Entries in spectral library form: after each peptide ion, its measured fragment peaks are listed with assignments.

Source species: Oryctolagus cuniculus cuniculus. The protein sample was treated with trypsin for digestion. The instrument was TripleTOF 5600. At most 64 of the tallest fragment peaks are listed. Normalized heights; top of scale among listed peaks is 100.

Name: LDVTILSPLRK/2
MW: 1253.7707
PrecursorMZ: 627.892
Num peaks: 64
102.055 5
110.070 8
120.079 11
129.106 6
130.086 8 y(1)-NH3
136.074 13
157.097 5
157.130 5
175.117 7
183.109 5
187.108 14
187.145 14
197.126 5
201.124 22 a(2)
215.142 14
229.120 25 b(2)
237.129 5
243.121 5
258.149 8
271.180 6
286.192 8 y(2)-NH3
297.186 5
298.143 22
298.190 9
312.150 7
316.149 14 DVT internal
325.219 5
328.188 12 b(3)
330.161 5
368.234 11
384.218 5
385.243 13
393.205 5
411.230 31 b(4)-H2O
412.251 9
429.234 19 b(4)
454.276 5 SPLR internal
462.239 5
472.285 14
496.327 20 y(4)-NH3
513.350 21 y(4)
548.244 8
567.369 8
583.349 8 y(5)-NH3
585.370 28
598.369 7
600.383 49 y(5)
662.327 6
695.443 6 y(6)-H2O
696.438 11 y(6)-NH3
698.456 13
713.464 100 y(6)
714.488 6
799.507 16
808.537 5 y(7)-H2O
826.556 36 y(7)
898.568 7
904.477 5
910.584 5 y(8)-NH3
927.593 62 y(8)
1013.590 5
1026.635 8
1026.703 4
1141.721 12
Confidence: almost certain, 99%

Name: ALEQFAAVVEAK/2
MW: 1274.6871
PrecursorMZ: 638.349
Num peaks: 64
102.056 37 Imm-E
110.071 100
120.079 80 Imm-F
129.062 27
129.102 41 y(1)-H2O
136.077 53
143.120 18
147.113 48 y(1)
157.134 66 a(2)
175.117 28
185.129 65 b(2)
191.118 18
195.080 27
197.126 20
201.122 25 y(2)-NH3
213.090 22
216.097 20
218.152 47 y(2)
219.117 32
229.118 35
231.114 23
235.115 30
240.097 36
242.151 37 AAV internal
243.142 18
248.139 27
251.150 20
253.122 19
258.110 37
258.149 20
277.139 23
290.149 43 FAA internal
297.145 19
300.154 20 VEA internal
302.153 20
314.172 20 b(3)
329.189 30 y(3)-H2O
330.149 35
347.187 77 y(3)
348.200 20
361.218 25
387.174 50
388.168 18
389.215 33
399.225 25 AVVE internal
400.199 19
401.189 33
405.176 24 EQF internal
442.242 25
445.216 18
446.262 52 y(4)
458.200 35
500.239 22
545.331 33 y(5)
568.270 24
585.317 20
616.371 58 y(6)
687.401 62 y(7)
834.469 61 y(8)
898.505 33
945.508 30 y(9)-NH3
962.541 25 y(9)
1091.584 23 y(10)
1132.608 25
Confidence: almost certain, 99%

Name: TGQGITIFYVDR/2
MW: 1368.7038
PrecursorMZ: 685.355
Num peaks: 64
110.071 65
120.080 60 Imm-F
129.102 32
130.088 18
131.080 18 a(2)
136.079 50 Imm-Y
159.081 33
167.082 18
171.110 22
175.118 73 y(1)
187.073 21
187.147 22
199.069 20
215.140 29
226.115 24
227.105 24
227.169 18
229.113 18
235.117 31
239.102 16
243.122 22
246.131 26
248.123 16
249.155 17
252.097 18
253.100 22
254.148 20 GIT-H2O internal
269.121 16 b(3)-H2O
272.160 22 GIT internal
273.123 29 y(2)-NH3
279.126 52
283.152 28
287.133 22 b(3)
288.113 20
296.122 18
299.138 16
300.133 29
307.118 44
311.142 36
326.147 22 b(4)-H2O
327.131 18 b(4)-NH3
329.175 16
365.185 17
369.173 19
383.181 19
400.204 18
430.221 18
480.260 20
484.229 19
500.258 24
522.216 16
527.258 21
536.266 18
552.286 53 y(4)
584.302 17
699.345 77 y(5)
807.341 18
812.435 59 y(6)
842.355 42
869.445 17
913.479 100 y(7)
1026.565 26 y(8)
1064.525 33
1083.578 54 y(9)
Confidence: almost certain, 99%

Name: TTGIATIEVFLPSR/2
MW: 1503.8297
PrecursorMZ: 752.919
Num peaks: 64
101.072 34
110.072 68
120.081 89 Imm-F
129.104 52
130.067 42
136.075 100
147.111 33
159.091 56
171.097 27
175.117 56 y(1)
185.091 35 b(2)-H2O
187.146 37
197.130 56
198.088 42
201.126 45
207.113 26
209.115 27
215.138 27
216.098 34
226.123 34
235.115 35
242.118 56 b(3)-H2O
245.126 42 y(2)-NH3
252.104 31
283.143 38
299.176 34
316.125 40
326.161 31
327.174 31
328.115 30
341.129 34
341.188 27 y(3)-H2O
342.182 84 y(3)-NH3
349.165 27
350.136 27
359.204 49 y(3)
366.192 27
372.161 27
376.204 27
471.215 27
472.298 31
482.268 30
490.245 26
619.357 31 y(5)
643.328 27
651.286 26
663.315 34
695.373 27
718.427 62 y(6)
723.383 43
739.254 54
785.361 24
794.412 41
847.466 83 y(7)
859.477 27
906.407 27
960.556 45 y(8)
968.533 26
969.477 35
973.355 34
1061.590 76 y(9)
1132.592 46
1132.646 85 y(10)
1133.616 31
Confidence: almost certain, 99%